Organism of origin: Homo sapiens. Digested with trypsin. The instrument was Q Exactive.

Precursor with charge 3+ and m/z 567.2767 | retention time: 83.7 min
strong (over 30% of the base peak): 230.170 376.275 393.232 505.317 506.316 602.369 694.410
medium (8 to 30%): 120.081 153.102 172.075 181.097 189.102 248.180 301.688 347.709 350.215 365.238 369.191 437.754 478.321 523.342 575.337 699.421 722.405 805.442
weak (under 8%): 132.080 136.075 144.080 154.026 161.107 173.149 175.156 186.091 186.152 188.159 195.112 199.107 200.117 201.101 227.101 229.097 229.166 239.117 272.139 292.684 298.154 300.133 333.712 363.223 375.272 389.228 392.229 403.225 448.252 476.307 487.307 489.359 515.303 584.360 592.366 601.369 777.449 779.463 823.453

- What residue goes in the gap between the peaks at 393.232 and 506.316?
  The spacing comes out at 113.084. That corresponds to leucine or isoleucine (L/I), residue mass 113.084.

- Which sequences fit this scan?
    [TMT6plex]-YLS[Phospho]FT[Phospho]PPEK[TMT6plex] (0.99)

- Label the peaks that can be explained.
  120.08  Imm-F
136.08  Imm-Y
195.11  int(PP)
199.11  int(PE-CO)
227.10  int(PE)
230.17  intact tag
292.68  y3-H2O^2+
301.69  y3^2+
350.22  y4^2+
365.24  a1
376.28  y1
393.23  b1
478.32  a2
487.31  y2-H2O
505.32  y2
506.32  b2
575.34  b3-H3PO4
584.36  y3-H2O
602.37  y3
699.42  y4
722.41  b4-H3PO4

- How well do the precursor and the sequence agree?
  That is an error of +0.3 ppm, since the calculated m/z is 567.2765.